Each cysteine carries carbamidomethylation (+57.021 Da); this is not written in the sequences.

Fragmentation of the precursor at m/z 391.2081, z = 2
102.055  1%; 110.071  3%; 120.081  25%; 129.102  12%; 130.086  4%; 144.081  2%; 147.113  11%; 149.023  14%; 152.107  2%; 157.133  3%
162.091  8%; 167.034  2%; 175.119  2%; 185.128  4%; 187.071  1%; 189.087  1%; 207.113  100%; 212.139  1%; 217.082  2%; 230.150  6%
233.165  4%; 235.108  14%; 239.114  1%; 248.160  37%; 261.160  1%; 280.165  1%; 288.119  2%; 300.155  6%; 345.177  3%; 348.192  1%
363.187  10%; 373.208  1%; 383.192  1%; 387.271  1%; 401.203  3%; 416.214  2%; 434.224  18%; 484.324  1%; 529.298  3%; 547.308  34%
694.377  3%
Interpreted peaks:
* 120.081 = Imm-F
* 129.102 = y1-H2O+
* 130.086 = y1-NH3+
* 147.113 = y1+
* 157.133 = internal-LA-CO
* 185.128 = internal-LA
* 187.071 = internal-AD
* 189.087 = internal-DT-CO
* 207.113 = a2+
* 217.082 = internal-DT
* 230.150 = y2-H2O+
* 233.165 = internal-FL-CO
* 235.108 = b2+
* 248.160 = y2+
* 261.160 = internal-FL
* 288.119 = internal-ADT
* 300.155 = internal-LAD
* 345.177 = y3-H2O+
* 348.192 = b3+
* 363.187 = y3+
* 401.203 = internal-LADT
* 416.214 = y4-H2O+
* 434.224 = y4+
* 529.298 = y5-H2O+
* 547.308 = y5+
* 694.377 = y6+
ID: SFLADTK
ID confidence: near certain, 99%
Modifications: none | Molecular formula: C35H56N8O12 | Calculated mass: 780.4018 Da | Mass error: -0.2 ppm | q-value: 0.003 | Termini: one end was not made by the enzyme

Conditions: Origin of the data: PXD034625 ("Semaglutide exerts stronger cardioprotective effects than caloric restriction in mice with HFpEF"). Organism of origin: Mus musculus. Aged female mice were fed a high-fat diet with angiotensin II infusion to model HFpEF, then treated with semaglutide, vehicle or pair feeding, and compared with chow controls. Left ventricle and plasma proteomes were measured. Conditions of this sample: material: blood plasma. The digesting enzyme was trypsin. The technique used to fragment the peptides was HCD.